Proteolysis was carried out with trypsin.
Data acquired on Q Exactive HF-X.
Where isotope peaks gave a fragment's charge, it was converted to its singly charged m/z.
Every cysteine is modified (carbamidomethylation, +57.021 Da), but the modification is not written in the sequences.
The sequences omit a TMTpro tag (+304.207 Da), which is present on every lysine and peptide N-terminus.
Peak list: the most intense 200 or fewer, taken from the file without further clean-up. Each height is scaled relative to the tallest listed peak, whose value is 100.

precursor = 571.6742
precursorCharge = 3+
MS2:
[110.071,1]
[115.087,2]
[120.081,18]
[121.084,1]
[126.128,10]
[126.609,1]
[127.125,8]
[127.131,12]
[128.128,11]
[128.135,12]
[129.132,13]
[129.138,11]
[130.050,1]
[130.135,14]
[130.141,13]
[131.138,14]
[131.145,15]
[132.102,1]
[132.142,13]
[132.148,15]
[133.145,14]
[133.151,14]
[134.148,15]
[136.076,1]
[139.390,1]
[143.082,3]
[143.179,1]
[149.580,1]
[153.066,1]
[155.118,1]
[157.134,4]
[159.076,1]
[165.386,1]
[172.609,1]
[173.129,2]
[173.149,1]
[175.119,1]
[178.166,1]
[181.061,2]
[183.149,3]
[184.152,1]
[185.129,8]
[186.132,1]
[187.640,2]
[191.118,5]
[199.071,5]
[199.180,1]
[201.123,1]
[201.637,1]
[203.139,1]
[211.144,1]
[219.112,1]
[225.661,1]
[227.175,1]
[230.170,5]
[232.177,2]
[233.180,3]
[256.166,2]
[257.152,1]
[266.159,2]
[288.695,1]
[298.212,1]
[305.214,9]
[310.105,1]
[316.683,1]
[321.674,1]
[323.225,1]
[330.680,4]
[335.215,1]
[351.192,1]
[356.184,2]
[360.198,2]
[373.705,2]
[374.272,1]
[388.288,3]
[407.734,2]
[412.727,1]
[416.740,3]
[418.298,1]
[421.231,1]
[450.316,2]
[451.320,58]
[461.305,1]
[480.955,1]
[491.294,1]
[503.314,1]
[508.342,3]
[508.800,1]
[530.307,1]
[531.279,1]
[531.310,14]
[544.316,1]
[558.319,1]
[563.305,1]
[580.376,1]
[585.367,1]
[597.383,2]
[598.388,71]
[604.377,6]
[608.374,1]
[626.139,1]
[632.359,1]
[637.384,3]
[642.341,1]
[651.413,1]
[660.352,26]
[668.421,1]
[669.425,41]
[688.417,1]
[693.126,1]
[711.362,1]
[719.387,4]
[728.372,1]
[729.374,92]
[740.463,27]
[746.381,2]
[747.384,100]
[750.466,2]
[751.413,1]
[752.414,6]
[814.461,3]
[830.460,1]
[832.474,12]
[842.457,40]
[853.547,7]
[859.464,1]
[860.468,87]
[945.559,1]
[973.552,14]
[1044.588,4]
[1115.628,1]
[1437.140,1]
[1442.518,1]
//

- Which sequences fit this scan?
  1. PEESILAAFK (0.99)

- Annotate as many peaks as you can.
  115.09: AA-28 internal | 120.08: imm. F | 121.08: imm. F isotope | 126.13: reporter | 127.13: reporter | 127.13: reporter | 128.13: reporter | 128.14: reporter | 129.13: reporter | 129.14: reporter | 130.14: reporter | 130.14: reporter | 131.14: reporter | 131.15: reporter | 132.14: reporter | 132.15: reporter | 133.15: reporter | 133.15: reporter | 134.15: reporter | 143.08: AA internal | 157.13: LA-28 internal | 173.13: SI-28 internal | 185.13: LA internal | 186.13: LA internal isotope | 191.12: AF-28 internal | 199.18: IL-28 internal | 201.12: SI internal | 219.11: AF internal | 227.18: IL internal | 256.17: LAA internal | 298.21: ILA internal | 305.21: tag ion | 335.22: y3^2 | 374.27: a1 | 451.32: y1 | 503.31: a2 | 531.31: b2 | 580.38: y2-18 | 598.39: y2 | 632.36: a3 | 642.34: b3-18 | 651.41: y3-18 | 660.35: b3 | 669.43: y3 | 719.39: a4 | 729.37: b4-18 | 740.46: y4 | 747.38: b4 | 832.47: a5 | 842.46: b5-18 | 853.55: y5 | 860.47: b5 | 945.56: a6 | 973.55: b6 | 1044.59: b7 | 1115.63: b8

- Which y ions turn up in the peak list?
  y1, y2, y3, y4 and y5.

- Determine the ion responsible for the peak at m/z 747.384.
  That peak, m/z 747.384, is b4: the first 4 residues (PEES), charge 1+.